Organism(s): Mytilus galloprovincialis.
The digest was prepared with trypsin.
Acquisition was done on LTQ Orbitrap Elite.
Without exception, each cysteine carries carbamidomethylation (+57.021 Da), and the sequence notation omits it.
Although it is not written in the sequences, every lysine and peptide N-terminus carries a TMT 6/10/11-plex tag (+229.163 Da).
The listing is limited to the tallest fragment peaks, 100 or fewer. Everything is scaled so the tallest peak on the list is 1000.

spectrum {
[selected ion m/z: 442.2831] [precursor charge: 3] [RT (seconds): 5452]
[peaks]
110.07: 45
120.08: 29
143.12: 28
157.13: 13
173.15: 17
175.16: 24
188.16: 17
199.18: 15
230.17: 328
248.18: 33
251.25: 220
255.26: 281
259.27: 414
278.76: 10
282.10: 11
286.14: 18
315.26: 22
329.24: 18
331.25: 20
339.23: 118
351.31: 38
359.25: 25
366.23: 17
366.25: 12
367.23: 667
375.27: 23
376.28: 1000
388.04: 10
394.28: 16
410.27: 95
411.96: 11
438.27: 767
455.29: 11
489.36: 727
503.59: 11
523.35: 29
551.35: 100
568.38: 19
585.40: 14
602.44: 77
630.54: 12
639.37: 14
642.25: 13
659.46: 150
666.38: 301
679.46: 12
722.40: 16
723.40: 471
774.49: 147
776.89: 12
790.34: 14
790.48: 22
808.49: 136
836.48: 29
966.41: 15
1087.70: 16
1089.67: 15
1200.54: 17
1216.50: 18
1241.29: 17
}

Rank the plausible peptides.
HAIDGLIK (99%)

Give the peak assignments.
- y1, 376.28
- y2, 489.36
- y3, 602.44
- y4, 659.46
- y5, 774.49
- b1, 367.23
- b2, 438.27
- b3, 551.35
- b4, 666.38
- b5, 723.40
- b6, 836.48
- y1-17, 359.25
- a1, 339.23
- a2, 410.27
- a3, 523.35
- a6, 808.49
- internal IDG, 286.14
- imm. H, 110.07
- intact tag, 230.17

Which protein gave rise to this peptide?
Solute carrier family 25 (Mitochondrial dicarboxylate transporter), member 10 (MGAL_10B061948, A0A8B6BRX3), residues 144 to 151.

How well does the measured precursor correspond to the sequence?
The m/z calculates to 442.2833, so the error is -0.4 ppm.